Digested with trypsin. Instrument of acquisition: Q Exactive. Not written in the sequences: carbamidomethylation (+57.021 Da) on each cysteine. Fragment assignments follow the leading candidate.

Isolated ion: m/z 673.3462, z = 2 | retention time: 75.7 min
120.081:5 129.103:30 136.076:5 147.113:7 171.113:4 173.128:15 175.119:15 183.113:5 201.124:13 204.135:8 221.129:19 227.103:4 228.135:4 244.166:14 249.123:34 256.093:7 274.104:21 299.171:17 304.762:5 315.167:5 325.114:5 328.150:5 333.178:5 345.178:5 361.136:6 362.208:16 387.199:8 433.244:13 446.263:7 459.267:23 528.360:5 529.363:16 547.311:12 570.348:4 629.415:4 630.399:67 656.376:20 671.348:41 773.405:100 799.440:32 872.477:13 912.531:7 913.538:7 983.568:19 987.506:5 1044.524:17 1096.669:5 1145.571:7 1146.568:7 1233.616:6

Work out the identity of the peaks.
147.11 is y1 +K | 204.14 is y2 +G | 333.18 is y3 +E | 446.26 is y4 +I | 547.31 is y5 +T | 773.41 is y7 +PE | 872.48 is y8 +V | 987.51 is y9 +D | 1044.52 is y10 +G | 1145.57 is y11 +T | 201.12 is b2 +IS | 129.10 is y1-H2O | 315.17 is y3-H2O | 183.11 is b2-H2O | 173.13 is a2 | 256.09 is int TGD-H2O | 274.10 is int TGD | 328.15 is int PET | 361.14 is int STGD | 1146.57 is y11 13C

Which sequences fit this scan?
ISTGDVPETIEGK, high